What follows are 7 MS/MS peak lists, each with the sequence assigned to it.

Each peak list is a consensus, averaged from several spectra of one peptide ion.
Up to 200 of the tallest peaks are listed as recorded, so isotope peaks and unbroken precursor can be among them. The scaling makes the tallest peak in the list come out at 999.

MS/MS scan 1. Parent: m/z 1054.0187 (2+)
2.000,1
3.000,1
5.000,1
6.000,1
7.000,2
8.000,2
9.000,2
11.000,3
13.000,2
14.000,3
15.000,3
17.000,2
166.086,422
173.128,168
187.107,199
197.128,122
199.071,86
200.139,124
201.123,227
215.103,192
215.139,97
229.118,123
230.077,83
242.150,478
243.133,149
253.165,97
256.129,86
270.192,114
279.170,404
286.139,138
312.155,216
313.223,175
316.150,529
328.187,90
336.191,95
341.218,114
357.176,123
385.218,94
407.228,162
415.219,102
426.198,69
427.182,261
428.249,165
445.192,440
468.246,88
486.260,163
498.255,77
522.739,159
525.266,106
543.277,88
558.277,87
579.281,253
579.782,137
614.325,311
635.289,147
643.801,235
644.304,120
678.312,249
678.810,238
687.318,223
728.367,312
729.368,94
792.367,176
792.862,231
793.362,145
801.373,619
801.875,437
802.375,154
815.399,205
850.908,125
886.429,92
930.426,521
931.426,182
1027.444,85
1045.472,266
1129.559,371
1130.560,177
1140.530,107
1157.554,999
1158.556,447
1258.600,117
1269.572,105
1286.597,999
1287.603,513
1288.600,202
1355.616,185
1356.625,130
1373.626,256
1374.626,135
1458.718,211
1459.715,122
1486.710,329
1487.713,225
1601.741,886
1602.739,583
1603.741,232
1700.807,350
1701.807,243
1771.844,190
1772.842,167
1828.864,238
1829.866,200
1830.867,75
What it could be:
  LRDTQNSDNIESLDVAGLF | almost certain, 99%
PTMs: none
Molecular formula: C89H143N25O34
Calculated mass: 2106.0229 Da
Protein's organism: Escherichia coli
Fragment annotation:
166.086	y1
173.128	internal-SL-CO
187.107	internal-DV-CO
201.123	internal-SL
215.103	internal-DV
215.139	internal-IE-CO
229.118	internal-LD
230.077	internal-DN
242.150	internal-AGL
243.133	internal-IE
253.165	b2-NH3
270.192	b2
279.170	y2
286.139	internal-DVA
316.150	internal-SLD
328.187	internal-LDV
336.191	y3
341.218	internal-VAGL
357.176	internal-NIE
385.218	b3
407.228	y4
415.219	internal-SLDV
445.192	internal-ESLD
522.739	b9(2+)
579.281	b10(2+)
579.782	b10(2+) M+1
614.325	b5
635.289	b11-NH3(2+)
643.801	b11(2+)
644.304	b11(2+) M+1
678.312	b12-H2O(2+)
678.810	b12-H2O(2+) M+1
687.318	b12(2+)
728.367	b6
729.368	b6 M+1
792.367	b14-H2O(2+)
792.862	b14-NH3(2+)
793.362	b14-NH3(2+) M+1
801.373	b14(2+)
801.875	b14(2+) M+1
802.375	b14(2+) M+2
815.399	b7
850.908	b15(2+)
886.429	b16(2+)
930.426	b8
931.426	b8 M+1
1027.444	b9-NH3
1129.559	a10
1130.560	a10 M+1
1140.530	b10-NH3
1157.554	b10
1158.556	b10 M+1
1258.600	a11
1269.572	b11-NH3
1286.597	b11
1287.603	b11 M+1
1288.600	b11 M+2
1355.616	b12-H2O
1356.625	b12-H2O M+1
1373.626	b12
1374.626	b12 M+1
1458.718	a13
1459.715	a13 M+1
1486.710	b13
1487.713	b13 M+1
1601.741	b14
1602.739	b14 M+1
1603.741	b14 M+2
1700.807	b15
1701.807	b15 M+1
1771.844	b16
1772.842	b16 M+1
1828.864	b17
1829.866	b17 M+1
1830.867	b17 M+2

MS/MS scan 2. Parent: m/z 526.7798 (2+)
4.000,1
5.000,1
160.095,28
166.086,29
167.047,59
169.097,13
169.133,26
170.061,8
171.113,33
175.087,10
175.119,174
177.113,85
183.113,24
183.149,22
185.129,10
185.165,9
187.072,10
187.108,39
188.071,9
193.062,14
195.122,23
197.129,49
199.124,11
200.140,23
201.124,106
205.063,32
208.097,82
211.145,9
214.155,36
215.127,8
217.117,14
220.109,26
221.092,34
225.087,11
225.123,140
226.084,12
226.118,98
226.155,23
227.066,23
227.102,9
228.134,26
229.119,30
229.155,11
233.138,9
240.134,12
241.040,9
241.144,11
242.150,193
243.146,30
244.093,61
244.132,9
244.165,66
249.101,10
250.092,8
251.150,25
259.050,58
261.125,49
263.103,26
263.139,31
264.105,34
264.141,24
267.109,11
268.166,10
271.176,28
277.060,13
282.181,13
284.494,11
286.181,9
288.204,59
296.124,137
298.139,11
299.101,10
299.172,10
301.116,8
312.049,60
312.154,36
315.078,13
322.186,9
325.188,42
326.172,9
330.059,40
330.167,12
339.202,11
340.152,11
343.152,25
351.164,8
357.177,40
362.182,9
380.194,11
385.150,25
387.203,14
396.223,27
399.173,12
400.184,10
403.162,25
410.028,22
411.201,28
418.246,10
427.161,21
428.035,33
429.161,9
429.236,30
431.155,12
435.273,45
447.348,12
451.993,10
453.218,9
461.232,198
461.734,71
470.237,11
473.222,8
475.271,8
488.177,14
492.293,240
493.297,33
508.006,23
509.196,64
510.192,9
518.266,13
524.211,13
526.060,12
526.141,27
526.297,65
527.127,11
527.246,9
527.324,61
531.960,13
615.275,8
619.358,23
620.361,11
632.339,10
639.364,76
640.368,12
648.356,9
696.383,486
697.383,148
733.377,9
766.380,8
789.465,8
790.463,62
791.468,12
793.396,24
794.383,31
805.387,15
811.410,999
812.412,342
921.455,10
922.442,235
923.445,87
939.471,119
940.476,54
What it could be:
  LQDGFGFLR | almost certain, 99%
PTMs: none
Molecular formula: C49H73N13O13
Calculated mass: 1051.5451 Da
Protein's organism: Escherichia coli
Fragment annotation:
175.119	y1
214.155	a2
225.123	b2-NH3
242.150	b2
244.093	internal-QD
271.176	y2-NH3
288.204	y2
301.116	internal-QDG
340.152	b3-NH3
357.177	b3
418.246	y3-NH3
435.273	y3
461.232	y8-H2O(2+)
461.734	y8-H2O(2+) M+1
470.237	y8(2+)
475.271	y4-NH3
492.293	y4
493.297	y4 M+1
518.266	precursor-NH3(2+)
639.364	y5
640.368	y5 M+1
696.383	y6
697.383	y6 M+1
793.396	y7-H2O
794.383	y7-NH3
811.410	y7
812.412	y7 M+1
921.455	y8-H2O
922.442	y8-NH3
923.445	y8-NH3 M+1
939.471	y8
940.476	y8 M+1

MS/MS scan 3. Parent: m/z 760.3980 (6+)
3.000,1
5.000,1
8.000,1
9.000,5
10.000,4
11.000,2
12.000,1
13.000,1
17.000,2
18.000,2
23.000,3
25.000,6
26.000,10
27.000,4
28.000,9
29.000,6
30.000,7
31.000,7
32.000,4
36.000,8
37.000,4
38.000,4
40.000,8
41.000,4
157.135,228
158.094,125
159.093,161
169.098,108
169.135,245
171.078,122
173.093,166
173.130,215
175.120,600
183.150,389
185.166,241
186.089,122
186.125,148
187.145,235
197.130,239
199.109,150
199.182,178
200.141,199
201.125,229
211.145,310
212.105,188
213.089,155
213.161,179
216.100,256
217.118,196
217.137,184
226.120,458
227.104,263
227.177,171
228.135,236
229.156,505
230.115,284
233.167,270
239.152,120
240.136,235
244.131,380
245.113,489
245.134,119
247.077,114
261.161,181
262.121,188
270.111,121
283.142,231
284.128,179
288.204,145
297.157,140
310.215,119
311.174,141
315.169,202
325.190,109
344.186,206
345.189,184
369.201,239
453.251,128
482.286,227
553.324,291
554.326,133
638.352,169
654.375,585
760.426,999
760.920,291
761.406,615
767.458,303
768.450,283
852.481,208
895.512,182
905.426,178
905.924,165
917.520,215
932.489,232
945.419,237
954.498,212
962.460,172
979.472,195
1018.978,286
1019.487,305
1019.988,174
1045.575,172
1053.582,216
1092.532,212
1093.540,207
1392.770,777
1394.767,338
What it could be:
  MDGNKQEAALGAGAAHSEALNFIVN(deam)TILAQKPELSAQLTAIGHR | highly likely, 85%
PTMs: deamidation on N25
Molecular formula: C197H322N58O64S
Calculated mass: 4556.3446 Da
Protein's organism: Escherichia coli
Fragment annotation:
158.094	y1-NH3
175.120	y1
186.089	internal-GAG
247.077	b2
369.201	y3
482.286	y4
553.324	y5
554.326	y5 M+1
654.375	y6
767.458	y7
768.450	y7 M+1
895.512	y8
905.426	b19(2+)
905.924	b19(2+) M+1
945.419	b9
1018.978	b21(2+)
1019.487	b21(2+) M+1
1019.988	b21(2+) M+2
1053.582	y10
1092.532	b22(2+)
1392.770	y13

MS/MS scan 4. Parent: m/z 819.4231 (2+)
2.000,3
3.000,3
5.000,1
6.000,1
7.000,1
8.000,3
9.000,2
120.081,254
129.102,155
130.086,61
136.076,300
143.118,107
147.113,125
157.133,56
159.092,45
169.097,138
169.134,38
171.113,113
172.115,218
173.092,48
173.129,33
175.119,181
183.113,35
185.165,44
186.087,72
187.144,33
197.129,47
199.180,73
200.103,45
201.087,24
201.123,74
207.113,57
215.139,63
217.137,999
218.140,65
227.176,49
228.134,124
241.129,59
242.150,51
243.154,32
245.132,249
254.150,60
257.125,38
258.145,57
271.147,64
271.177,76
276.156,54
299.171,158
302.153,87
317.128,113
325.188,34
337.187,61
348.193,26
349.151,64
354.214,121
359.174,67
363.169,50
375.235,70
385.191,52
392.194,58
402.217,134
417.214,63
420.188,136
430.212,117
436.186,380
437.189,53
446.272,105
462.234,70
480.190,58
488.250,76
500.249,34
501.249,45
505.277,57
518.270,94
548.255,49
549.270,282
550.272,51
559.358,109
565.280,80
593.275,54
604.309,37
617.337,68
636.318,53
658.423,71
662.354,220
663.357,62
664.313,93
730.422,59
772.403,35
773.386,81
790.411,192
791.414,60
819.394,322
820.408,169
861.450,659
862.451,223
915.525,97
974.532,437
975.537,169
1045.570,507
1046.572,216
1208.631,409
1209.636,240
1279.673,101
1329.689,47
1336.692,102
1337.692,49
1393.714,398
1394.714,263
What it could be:
  MLGGAYAIAQLLC(cam)EK | almost certain, 99%
PTMs: carbamidomethylation on C13
Molecular formula: C72H120N18O21S2
Calculated mass: 1636.8317 Da
Protein's organism: Escherichia coli
Fragment annotation:
129.102	y1-H2O
130.086	y1-NH3
136.076	imm Y
143.118	internal-LG-CO
147.113	y1
171.113	internal-LG
186.087	internal-GGA
199.180	internal-LL-CO
200.103	internal-AQ
217.137	a2
218.140	a2 M+1
227.176	internal-LL
228.134	internal-LGG
242.150	internal-QL
245.132	b2
258.145	y2-H2O
276.156	y2
299.171	internal-LGGA
302.153	b3
348.193	internal-YAI
349.151	internal-GGAY
359.174	b4
363.169	internal-GAYA
402.217	a5
430.212	b5
436.186	y3
437.189	y3 M+1
549.270	y4
550.272	y4 M+1
565.280	a6
593.275	b6
636.318	a7
662.354	y5
663.357	y5 M+1
664.313	b7
772.403	y6-H2O
773.386	y6-NH3
790.411	y6
791.414	y6 M+1
861.450	y7
862.451	y7 M+1
974.532	y8
975.537	y8 M+1
1045.570	y9
1046.572	y9 M+1
1208.631	y10
1209.636	y10 M+1
1279.673	y11
1336.692	y12
1337.692	y12 M+1
1393.714	y13
1394.714	y13 M+1

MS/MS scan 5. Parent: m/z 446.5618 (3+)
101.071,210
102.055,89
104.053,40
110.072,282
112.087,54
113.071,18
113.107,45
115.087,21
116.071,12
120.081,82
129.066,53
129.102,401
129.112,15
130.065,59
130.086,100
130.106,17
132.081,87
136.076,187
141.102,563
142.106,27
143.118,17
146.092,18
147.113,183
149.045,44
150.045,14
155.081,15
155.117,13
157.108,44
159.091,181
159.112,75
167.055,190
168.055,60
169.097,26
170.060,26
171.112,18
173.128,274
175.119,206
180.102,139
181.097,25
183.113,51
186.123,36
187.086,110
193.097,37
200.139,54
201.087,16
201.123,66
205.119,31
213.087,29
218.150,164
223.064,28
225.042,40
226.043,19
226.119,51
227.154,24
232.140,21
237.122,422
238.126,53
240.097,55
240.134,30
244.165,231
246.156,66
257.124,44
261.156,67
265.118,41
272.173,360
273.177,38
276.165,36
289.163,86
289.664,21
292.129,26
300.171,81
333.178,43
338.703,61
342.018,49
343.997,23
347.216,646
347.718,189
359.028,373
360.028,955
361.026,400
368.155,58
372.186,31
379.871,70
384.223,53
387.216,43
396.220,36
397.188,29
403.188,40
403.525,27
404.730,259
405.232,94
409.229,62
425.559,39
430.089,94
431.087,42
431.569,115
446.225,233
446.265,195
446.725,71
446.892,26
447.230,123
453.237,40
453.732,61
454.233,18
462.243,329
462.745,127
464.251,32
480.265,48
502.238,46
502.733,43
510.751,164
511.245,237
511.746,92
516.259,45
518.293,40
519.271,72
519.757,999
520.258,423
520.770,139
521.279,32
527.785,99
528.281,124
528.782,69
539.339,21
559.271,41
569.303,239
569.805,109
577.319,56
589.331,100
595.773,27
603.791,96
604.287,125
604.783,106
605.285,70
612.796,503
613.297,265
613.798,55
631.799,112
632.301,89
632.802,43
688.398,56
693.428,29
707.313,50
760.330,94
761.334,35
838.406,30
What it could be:
  LWN(deam)DDHKRPR | almost certain, 99%
PTMs: deamidation on N3
Molecular formula: C58H88N20O17
Calculated mass: 1336.6636 Da
Protein's organism: Escherichia coli
Fragment annotation:
110.072	imm H
112.087	imm R-NH3
129.112	imm R
157.108	y1-H2O
159.091	imm W
175.119	y1
272.173	y2
273.177	y2 M+1
300.171	b2
338.703	y5-NH3(2+)
347.216	y5(2+)
347.718	y5(2+) M+1
396.220	y6-NH3(2+)
397.188	b3-H2O
404.730	y6(2+)
405.232	y6(2+) M+1
453.237	y7-H2O(2+)
453.732	y7-NH3(2+)
454.233	y7-NH3(2+) M+1
462.243	y7(2+)
462.745	y7(2+) M+1
510.751	y8-H2O(2+)
511.245	y8-NH3(2+)
511.746	y8-NH3(2+) M+1
519.757	y8(2+)
520.258	y8(2+) M+1
539.339	y4-NH3
603.791	y9-H2O(2+)
604.287	y9-NH3(2+)
604.783	y9-NH3(2+) M+1
605.285	y9-NH3(2+) M+2
612.796	y9(2+)
613.297	y9(2+) M+1
613.798	y9(2+) M+2
693.428	y5

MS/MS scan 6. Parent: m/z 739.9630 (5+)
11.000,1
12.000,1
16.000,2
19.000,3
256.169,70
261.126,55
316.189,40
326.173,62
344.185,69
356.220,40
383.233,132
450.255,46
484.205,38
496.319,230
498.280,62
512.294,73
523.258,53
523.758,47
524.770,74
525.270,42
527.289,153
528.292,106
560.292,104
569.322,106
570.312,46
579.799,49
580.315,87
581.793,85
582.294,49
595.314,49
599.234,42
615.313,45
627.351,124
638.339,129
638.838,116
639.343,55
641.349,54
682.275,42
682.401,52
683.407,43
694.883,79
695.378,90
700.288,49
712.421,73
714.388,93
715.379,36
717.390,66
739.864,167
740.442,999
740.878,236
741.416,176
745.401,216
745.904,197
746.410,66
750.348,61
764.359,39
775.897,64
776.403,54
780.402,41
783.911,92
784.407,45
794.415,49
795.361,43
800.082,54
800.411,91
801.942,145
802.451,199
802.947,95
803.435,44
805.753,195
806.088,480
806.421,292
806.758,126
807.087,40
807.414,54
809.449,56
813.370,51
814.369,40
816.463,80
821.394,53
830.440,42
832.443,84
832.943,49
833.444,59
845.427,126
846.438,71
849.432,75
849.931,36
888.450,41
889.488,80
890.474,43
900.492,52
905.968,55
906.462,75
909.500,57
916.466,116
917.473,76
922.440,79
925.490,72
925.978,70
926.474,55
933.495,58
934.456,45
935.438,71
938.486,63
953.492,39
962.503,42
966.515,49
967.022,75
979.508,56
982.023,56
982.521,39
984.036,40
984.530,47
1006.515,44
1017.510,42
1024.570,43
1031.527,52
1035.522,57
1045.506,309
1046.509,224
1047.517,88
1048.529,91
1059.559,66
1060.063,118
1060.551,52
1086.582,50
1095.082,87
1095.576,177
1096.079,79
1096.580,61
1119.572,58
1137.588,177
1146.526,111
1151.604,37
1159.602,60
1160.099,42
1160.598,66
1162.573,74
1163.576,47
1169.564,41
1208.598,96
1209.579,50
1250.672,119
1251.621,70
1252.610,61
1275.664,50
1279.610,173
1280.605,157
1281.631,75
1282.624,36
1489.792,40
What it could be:
  LSREEVMAEYAPEAGEDTILTLLN(deam)DN(deam)HLAHVSR | highly likely, 90%
PTMs: deamidation on N24 and deamidation on N26
Molecular formula: C158H251N43O57S
Calculated mass: 3694.7785 Da
Fragment annotation:
484.205	internal-PEAGE
498.280	y4
523.258	b9(2+)
523.758	b9(2+) M+1
569.322	y5
599.234	internal-PEAGED
615.313	b5
682.401	y6
683.407	y6 M+1
714.388	b6
794.415	y14-NH3(2+)
802.451	y7-NH3
845.427	b7
846.438	b7 M+1
916.466	b8
917.473	b8 M+1
1017.510	a9
1031.527	y9-H2O
1045.506	b9
1046.509	b9 M+1
1047.517	b9 M+2
1048.529	b9 M+3
1146.526	y10-H2O
1151.604	y21-H2O(2+)
1160.598	y21(2+)
1208.598	b10
1251.621	a11
1252.610	a11 M+1
1279.610	b11
1280.605	b11 M+1

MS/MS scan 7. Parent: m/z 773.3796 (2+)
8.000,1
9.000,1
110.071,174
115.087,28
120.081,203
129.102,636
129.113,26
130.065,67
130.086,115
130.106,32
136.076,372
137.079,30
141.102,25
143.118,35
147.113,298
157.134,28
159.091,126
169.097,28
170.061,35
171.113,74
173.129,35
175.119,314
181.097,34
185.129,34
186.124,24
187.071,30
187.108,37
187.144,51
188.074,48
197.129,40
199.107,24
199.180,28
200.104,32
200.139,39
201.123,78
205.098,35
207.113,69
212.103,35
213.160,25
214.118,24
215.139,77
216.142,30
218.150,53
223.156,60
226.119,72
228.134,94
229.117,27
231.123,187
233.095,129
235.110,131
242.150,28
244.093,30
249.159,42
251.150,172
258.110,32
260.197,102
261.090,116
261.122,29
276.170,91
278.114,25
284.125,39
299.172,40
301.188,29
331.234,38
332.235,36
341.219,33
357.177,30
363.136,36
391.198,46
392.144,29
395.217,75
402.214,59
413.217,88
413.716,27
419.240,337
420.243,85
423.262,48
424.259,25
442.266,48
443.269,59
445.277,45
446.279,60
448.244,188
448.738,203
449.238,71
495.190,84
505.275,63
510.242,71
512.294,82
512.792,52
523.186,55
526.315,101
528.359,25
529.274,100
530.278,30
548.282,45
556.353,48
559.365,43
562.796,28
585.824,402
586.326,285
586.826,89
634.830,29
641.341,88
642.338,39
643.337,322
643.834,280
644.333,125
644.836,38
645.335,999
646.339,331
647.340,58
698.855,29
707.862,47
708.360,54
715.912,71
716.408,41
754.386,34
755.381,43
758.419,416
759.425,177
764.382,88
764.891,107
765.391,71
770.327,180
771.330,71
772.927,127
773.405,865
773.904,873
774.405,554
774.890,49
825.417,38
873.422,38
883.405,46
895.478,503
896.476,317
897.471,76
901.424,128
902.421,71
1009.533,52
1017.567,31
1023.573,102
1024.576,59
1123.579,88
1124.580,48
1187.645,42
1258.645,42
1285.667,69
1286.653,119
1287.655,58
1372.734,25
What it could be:
  MEN(deam)FKHLPEPFR | almost certain, 99%
PTMs: deamidation on N3
Molecular formula: C71H104N18O19S
Calculated mass: 1544.7446 Da
Protein's organism: Escherichia coli
Fragment annotation:
110.071	imm H
120.081	imm F
129.113	imm R
175.119	y1
223.156	internal-HL-CO
233.095	a2
251.150	internal-HL
261.090	b2
276.170	internal-FK
391.198	internal-N(deam)FK
392.144	internal-EN(deam)F
402.214	y3-NH3
419.240	y3
420.243	y3 M+1
448.244	y7(2+)
448.738	y7(2+) M+1
449.238	y7(2+) M+2
495.190	a4
512.294	y8(2+)
512.792	y8(2+) M+1
523.186	b4
526.315	internal-FKHL
530.278	y4-H2O
548.282	y4
585.824	y9(2+)
586.326	y9(2+) M+1
586.826	y9(2+) M+2
634.830	y10-NH3(2+)
643.337	y10(2+)
643.834	y10(2+) M+1
644.333	y10(2+) M+2
644.836	y10(2+) M+3
645.335	y5
646.339	y5 M+1
647.340	y5 M+2
698.855	y11-H2O(2+)
707.862	y11(2+)
708.360	y11(2+) M+1
758.419	y6
759.425	y6 M+1
770.327	b6-H2O
771.330	b6-H2O M+1
873.422	a7
883.405	b7-H2O
895.478	y7
896.476	y7 M+1
897.471	y7 M+2
901.424	b7
902.421	b7 M+1
1023.573	y8
1024.576	y8 M+1
1285.667	y10

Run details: Organism(s): Escherichia coli. Fragmentation = HCD.